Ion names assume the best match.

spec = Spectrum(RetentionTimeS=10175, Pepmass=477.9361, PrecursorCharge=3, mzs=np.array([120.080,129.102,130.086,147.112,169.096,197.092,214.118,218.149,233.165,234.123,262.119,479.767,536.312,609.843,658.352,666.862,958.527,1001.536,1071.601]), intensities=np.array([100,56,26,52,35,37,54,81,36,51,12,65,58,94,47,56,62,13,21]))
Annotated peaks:
mz,ion
120.080,imm(F)
129.102,y1-H2O
130.086,y1-NH3
147.112,y1
197.092,b2-NH3
214.118,b2
218.149,y2
234.123,int NF-CO
262.119,int NF
479.767,y8²⁺
536.312,y9²⁺
609.843,y10²⁺
658.352,y11-NH3²⁺
666.862,y11²⁺
958.527,y8
Best match: VNFLDNLRLEAK
Match probability: 99%
Other contenders: n/a
Calculated mass: 1430.7882 Da; Precursor mass error: -1.2 ppm; Matched intensity: 89%; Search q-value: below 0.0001; Measured neutral mass: 1430.786 Da; Residues the ladder does not order: D5-E10

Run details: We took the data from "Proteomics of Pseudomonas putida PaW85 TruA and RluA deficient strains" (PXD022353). The sample under study is from Pseudomonas putida KT2440. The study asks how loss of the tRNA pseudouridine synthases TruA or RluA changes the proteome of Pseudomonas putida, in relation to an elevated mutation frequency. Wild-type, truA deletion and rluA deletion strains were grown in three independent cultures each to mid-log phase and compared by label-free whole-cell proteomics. Recorded for this sample: strain: PaW85 (KT2440 isogenic); material: whole cells; genotype: rluA deletion; medium: M9 glucose + casamino acids; time: mid-log phase. Digestion was done with trypsin. Which instrument? LTQ Orbitrap XL.